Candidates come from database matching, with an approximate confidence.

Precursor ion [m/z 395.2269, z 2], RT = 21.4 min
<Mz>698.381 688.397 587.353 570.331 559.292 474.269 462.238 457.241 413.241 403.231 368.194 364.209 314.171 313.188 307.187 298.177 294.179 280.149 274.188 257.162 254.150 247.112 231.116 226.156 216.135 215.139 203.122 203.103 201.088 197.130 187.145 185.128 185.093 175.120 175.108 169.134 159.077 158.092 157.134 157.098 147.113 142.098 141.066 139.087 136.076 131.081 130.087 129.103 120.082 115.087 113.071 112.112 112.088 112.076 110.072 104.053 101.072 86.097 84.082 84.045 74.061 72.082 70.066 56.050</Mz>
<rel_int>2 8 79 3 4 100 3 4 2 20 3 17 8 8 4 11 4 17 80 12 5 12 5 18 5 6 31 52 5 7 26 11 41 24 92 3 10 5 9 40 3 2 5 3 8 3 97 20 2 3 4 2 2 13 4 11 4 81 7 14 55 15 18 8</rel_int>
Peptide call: TTLAEVR
Estimated confidence: confident
Lower-ranked matches: none
Molecular formula: C33H60N10O12
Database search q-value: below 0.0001
Species: Gibberella zeae
Neutral mass: 788.439 Da
Annotation:
- y4, 474.27
- a2, 175.11
- L/I immonium, 86.10
- y2, 274.19
- y5, 587.35
- a1, 74.06
- b2, 203.10
- b2-H2O, 185.09
- int TL-CO, 187.15
- y1, 175.12
- y3, 403.23
- V immonium, 72.08
- E-H2O immonium, 84.05
- y2-NH3, 257.16
- int LA, 185.13
- b3-H2O, 298.18
- int LA-CO, 157.13
- y6, 688.40
- int LAE, 314.17
- int TL-H2O, 197.13
- int TL, 215.14
- y1-NH3, 158.09
- int AE, 201.09
- y5++, 294.18
- y4-NH3, 457.24
- y5-NH3, 570.33
- R-NH3 immonium, 112.09
- int LAEV, 413.24

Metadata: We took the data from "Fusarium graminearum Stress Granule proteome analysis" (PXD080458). Biological source: Fusarium graminearum. Conditions of this sample: extract: stress granule-enriched fraction. Digestion of the proteins employed trypsin. Measurements were performed with Q Exactive as the instrument.